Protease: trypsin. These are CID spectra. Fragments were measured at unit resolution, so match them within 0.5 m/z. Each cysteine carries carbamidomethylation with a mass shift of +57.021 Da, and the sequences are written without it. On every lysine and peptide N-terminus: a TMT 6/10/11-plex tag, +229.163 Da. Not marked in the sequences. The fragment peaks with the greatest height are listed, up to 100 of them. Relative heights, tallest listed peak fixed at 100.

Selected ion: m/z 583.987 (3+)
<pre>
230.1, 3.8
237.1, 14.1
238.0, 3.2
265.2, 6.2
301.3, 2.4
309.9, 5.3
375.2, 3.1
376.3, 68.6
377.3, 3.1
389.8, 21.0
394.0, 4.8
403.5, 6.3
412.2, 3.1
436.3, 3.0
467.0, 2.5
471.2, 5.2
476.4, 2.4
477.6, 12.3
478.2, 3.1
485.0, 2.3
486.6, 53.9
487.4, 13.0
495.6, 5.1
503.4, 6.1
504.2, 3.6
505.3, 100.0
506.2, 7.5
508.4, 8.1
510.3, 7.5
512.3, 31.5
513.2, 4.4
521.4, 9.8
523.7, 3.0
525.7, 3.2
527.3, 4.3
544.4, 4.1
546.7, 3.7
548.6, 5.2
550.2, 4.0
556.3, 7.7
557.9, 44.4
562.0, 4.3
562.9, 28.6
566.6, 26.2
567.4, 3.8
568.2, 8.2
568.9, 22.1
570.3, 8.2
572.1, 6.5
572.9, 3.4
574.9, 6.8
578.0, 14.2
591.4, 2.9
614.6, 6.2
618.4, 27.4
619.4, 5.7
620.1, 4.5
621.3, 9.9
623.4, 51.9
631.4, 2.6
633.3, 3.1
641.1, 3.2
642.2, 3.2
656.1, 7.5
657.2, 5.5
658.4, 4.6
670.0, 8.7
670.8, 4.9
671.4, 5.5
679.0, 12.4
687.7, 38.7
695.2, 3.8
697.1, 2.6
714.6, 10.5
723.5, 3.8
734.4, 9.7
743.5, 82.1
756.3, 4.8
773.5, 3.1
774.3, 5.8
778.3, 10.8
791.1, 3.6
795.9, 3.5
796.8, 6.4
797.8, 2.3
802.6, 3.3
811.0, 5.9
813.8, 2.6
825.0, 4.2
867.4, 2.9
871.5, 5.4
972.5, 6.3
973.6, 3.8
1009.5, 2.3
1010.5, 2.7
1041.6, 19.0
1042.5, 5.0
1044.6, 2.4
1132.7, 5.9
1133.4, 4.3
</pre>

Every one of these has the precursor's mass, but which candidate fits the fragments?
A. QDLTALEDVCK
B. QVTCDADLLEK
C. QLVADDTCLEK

Choose C, QLVADDTCLEK.

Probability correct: 99%
Peaks accounted for: 505.3 is y2 | 376.3 is y1 | 486.6 is b7²⁺ | 623.4 is b9²⁺ | 557.9 is b8-H2O²⁺ | 687.7 is b10²⁺ | 618.4 is y3 | 566.6 is b8²⁺ | 389.8 is y4²⁺ | 578.0 is precursor-H2O³⁺ | 679.0 is b10-H2O²⁺ | 778.3 is y4 | 570.3 is b3 | 506.2 is y2+i | 972.5 is b7 | 619.4 is y3+i | 871.5 is b6 | 471.2 is b2 | 756.3 is b5 | 973.6 is b7+i | 377.3 is y1+i